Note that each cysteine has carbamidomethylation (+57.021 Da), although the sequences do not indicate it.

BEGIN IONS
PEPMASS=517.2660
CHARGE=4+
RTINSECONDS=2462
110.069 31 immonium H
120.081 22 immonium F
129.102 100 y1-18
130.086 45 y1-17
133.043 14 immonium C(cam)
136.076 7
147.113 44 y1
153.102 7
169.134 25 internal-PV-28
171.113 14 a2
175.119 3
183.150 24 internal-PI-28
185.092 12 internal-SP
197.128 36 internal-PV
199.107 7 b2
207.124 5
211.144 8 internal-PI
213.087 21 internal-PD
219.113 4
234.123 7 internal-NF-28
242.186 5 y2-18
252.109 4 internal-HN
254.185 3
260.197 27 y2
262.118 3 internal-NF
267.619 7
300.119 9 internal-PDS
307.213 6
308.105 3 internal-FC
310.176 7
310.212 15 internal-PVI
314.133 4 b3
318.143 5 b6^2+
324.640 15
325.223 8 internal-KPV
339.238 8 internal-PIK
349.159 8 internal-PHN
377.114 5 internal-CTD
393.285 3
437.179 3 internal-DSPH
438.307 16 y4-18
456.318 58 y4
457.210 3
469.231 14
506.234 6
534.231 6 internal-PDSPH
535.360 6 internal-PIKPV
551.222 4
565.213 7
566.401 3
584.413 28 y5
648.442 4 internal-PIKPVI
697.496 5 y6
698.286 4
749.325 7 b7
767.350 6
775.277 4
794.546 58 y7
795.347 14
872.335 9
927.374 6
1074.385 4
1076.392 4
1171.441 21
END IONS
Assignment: TPDSPHNFCTDPIKPVIK, high, 99%
Formula: C92H144N24O28S
Error: +2.2 ppm
Intensity explained: 80%
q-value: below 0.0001
Observed mass: 2065.035 Da

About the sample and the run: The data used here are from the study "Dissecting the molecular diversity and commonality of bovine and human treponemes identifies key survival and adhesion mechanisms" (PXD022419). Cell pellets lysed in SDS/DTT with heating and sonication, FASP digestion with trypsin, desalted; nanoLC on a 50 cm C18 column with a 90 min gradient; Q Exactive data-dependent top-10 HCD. Protein digestion was performed with trypsin. The measurements were made on Q Exactive.